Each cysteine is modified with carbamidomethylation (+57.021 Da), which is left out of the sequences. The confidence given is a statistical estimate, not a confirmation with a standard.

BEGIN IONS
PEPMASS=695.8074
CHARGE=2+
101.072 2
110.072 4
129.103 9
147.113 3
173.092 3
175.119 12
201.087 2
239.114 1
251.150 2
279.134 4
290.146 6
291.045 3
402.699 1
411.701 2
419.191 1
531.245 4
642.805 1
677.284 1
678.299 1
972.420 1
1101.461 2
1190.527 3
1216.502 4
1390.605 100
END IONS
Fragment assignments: 175.12 (y1+), 290.15 (y2+), 419.19 (y3+), 677.28 (y5+), 531.25 (y8++), 1190.53 (y9+), 201.09 (b2+), 972.42 (b8+), 1101.46 (b9+), 1216.50 (b10+), 173.09 (a2+), 1390.61 (prec+)
Candidate sequences:
1. AEEERVEEEDR (very strong)
Modified residues: none | Formula: C54H87N17O26 | Calculated monoisotopic mass: 1389.6008 Da | Mass error: -0.4 ppm | Cleavages seen: 6 of 10 | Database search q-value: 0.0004 | Order not fixed by the main ion series: A1-E2, E4-V6

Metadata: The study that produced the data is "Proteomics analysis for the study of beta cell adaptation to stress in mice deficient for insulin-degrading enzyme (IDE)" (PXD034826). The sample was taken from Mus musculus. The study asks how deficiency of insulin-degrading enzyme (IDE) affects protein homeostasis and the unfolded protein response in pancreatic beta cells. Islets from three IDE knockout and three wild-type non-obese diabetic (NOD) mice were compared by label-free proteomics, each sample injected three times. Sample conditions: strain: NOD; material: pancreatic islets. The digest was prepared with trypsin. MS used: timsTOF. Charge deconvolution was applied to those fragments whose charge was readable.